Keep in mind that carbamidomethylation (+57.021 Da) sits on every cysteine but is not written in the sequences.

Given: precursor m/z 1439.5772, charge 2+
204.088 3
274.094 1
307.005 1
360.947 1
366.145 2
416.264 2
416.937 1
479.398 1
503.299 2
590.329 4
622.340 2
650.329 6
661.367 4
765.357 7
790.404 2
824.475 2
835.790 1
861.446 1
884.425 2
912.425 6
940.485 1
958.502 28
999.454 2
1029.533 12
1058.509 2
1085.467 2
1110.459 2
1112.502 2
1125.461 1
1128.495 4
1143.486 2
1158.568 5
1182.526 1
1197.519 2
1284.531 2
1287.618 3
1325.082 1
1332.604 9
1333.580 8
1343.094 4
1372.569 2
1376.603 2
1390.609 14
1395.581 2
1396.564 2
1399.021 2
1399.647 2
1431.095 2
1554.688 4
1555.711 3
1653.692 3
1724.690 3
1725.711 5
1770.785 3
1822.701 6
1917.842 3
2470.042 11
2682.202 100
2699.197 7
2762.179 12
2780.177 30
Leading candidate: VIGQDHDFSES[+79.9663]S[+79.9663]EEEAPAEASSGALR 0.98
Mods: phosphorylation on S11 and phosphorylation on S12; Mass error: +0.7 ppm; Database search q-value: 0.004; From protein: Nuclear autoantigen Sp-100 (SP100, P23497); Location: 399-424; Taxon: Homo sapiens; Neutral mass: 2877.140 Da
What each peak is: y4 (416.264), y5 (503.299), y6 (590.329), y7 (661.367), y8 (790.404), y9 (861.446), y10 (958.502), y11 (1029.533), y12 (1158.568), y13 (1287.618), b6 (650.329), b7 (765.357), b8 (912.425), b9 (999.454), b10 (1128.495), y10-H2O (940.485), y14-NH3 (1399.647), y24-H3PO4++ (1284.531), b11-H3PO4 (1197.519), b16-H3PO4 (1822.701), a8 (884.425), p-H3PO4++ (1390.609)

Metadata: Organism of origin: Homo sapiens. Peptides were generated by digestion with trypsin. Mass spectrometer: Q Exactive HF-X. Fragment peaks have been charge-reduced to 1+ wherever their charge could be determined.